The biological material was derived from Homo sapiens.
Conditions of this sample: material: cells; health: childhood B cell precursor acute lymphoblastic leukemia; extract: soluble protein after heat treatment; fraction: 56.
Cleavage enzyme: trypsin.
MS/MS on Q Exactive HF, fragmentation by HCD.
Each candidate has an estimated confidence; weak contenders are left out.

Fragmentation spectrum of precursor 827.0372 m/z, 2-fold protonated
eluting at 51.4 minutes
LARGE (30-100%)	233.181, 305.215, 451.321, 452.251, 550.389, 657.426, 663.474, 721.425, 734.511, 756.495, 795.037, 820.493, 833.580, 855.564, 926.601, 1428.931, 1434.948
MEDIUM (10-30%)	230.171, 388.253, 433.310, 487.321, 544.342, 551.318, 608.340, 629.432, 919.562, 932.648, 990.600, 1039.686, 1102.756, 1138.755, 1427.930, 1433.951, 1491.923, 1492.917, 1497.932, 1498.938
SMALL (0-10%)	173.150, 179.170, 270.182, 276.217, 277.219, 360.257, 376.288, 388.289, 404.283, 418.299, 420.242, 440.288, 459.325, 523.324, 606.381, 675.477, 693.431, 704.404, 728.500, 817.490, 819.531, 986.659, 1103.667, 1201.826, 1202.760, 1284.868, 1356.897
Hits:
1) [TMTpro]-M[Oxidation]VGLVVAIVK[TMTpro] - 99%
Precursor error: +2.6 ppm | Share of listed intensity explained: 69% | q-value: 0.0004 | Source protein: Pseudouridylate synthase 1 homolog (PUS1, Q9Y606) | Species: Homo sapiens | Residues whose order the peaks leave open: none
Peak labels: 451.32 y1; 550.39 y2; 663.47 y3; 734.51 y4; 833.58 y5; 932.65 y6; 1102.76 y8; 1201.83 y9; 452.25 b1; 551.32 b2; 608.34 b3; 721.43 b4; 820.49 b5; 919.56 b6; 990.60 b7; 1202.76 b9; 433.31 y1-H2O; 487.32 b2-CH4SO; 544.34 b3-CH4SO; 657.43 b4-CH4SO; 756.50 b5-CH4SO; 855.56 b6-CH4SO; 926.60 b7-CH4SO; 1039.69 b8-CH4SO; 1138.76 b9-CH4SO; 523.32 a2; 693.43 a4; 795.04 precursor-CH4SO(2+); 270.18 internal VGL; 305.22 intact tag